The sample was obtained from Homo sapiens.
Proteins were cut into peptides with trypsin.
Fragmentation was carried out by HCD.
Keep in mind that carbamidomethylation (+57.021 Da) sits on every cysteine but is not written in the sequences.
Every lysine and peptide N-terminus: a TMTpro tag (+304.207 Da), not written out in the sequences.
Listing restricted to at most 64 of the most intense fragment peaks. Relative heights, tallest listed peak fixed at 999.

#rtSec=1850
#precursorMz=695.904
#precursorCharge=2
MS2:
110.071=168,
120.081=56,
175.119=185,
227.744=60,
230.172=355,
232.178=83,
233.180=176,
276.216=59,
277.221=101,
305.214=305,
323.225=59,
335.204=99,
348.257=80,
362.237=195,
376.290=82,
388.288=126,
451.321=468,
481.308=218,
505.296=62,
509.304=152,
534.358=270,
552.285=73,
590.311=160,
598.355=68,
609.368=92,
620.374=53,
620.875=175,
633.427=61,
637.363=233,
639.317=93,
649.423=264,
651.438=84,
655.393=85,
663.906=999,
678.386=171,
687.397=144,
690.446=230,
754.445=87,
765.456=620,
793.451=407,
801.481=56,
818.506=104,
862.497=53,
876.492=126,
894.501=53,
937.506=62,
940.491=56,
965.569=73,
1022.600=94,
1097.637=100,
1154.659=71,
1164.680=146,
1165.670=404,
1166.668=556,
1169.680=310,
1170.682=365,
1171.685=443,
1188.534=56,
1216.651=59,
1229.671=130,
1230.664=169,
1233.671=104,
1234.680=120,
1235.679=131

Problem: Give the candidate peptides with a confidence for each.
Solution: GFQGVM[Oxidation]K (0.95)

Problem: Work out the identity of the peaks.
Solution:
451.32: y1
598.36: y2
754.45: y4
362.24: b1
509.30: b2
637.36: b3
793.45: b5
940.49: b6
534.36: y2-64
633.43: y3-64
690.45: y4-64
818.51: y5-64
965.57: y6-64
876.49: b6-64
481.31: a2
609.37: a3
765.46: a5
663.91: p-64^2
687.40: p-17^2
120.08: F immonium
305.21: cleaved tag